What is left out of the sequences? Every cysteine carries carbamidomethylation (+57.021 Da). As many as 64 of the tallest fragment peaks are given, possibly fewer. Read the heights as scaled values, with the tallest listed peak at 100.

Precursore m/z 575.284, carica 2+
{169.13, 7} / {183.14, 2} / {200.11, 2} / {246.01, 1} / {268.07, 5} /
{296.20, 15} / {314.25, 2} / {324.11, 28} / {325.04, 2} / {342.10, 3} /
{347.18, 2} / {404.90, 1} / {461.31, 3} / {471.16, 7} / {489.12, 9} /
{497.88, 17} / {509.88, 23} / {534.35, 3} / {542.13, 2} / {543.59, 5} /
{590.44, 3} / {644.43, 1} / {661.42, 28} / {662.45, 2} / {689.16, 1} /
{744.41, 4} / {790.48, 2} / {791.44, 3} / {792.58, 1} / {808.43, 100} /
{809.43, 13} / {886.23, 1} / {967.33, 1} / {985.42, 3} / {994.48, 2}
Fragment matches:
  590.44 y5
  661.42 y6
  808.43 y7
  994.48 y8
  497.88 y8++
  342.10 b2
  489.12 b3
  790.48 y7-H2O
  791.44 y7-NH3
  324.11 b2-H2O
  471.16 b3-H2O
  985.42 b8-H2O
  662.45 y6 iso1
  792.58 y7-NH3 iso1
  809.43 y7 iso1
Candidates, best first:
  (+42.01)-LWM(+15.99)AENTVK | possible, 55%
  another sequence or form | possible, 45%
Observed mass: 1148.553 Da

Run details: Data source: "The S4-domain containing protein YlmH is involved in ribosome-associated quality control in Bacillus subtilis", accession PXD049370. The sample originates from Bacillus subtilis subsp. subtilis str. 168. Protein cleavage by trypsin. MS/MS acquired on Q Exactive Plus. Fragment masses are of low resolution, good to about 0.5 m/z.